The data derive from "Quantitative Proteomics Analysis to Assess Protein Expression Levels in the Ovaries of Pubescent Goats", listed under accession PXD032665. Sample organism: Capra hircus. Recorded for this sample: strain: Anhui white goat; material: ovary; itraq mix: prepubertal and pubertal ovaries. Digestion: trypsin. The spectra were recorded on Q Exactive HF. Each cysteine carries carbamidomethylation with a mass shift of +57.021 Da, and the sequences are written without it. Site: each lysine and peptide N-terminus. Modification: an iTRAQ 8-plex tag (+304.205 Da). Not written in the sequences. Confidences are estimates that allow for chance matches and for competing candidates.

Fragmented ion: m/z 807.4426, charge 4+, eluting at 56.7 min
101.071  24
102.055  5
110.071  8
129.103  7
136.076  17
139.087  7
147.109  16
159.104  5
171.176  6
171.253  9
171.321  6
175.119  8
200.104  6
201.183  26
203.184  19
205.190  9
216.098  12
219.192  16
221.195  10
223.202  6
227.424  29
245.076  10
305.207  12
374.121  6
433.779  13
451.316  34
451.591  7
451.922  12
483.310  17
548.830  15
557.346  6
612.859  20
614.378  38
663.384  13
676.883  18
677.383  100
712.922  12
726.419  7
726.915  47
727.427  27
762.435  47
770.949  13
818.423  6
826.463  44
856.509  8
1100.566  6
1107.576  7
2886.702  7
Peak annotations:
101.07: Q immonium
102.06: E immonium
136.08: Y immonium
200.10: int. AQ
216.10: int. SQ
245.08: int. DE
433.78: b2 2+
451.32: y1
483.31: b3 2+
548.83: b4 2+
612.86: b5 2+
614.38: y2
677.38: b6 2+
726.92: b7 2+
762.44: b8 2+
826.46: b9 2+
856.51: y4
1100.57: y6
Proposed sequence: KEVMQEVAQLSQFDEELYK - secure, 99%
Mods: only the fixed ones | Precursor error: +1.7 ppm | Precursor neutral mass: 3225.741 Da | Residues whose order the peaks leave open: K1-E2, L10-F13, D14-E15, E16-L17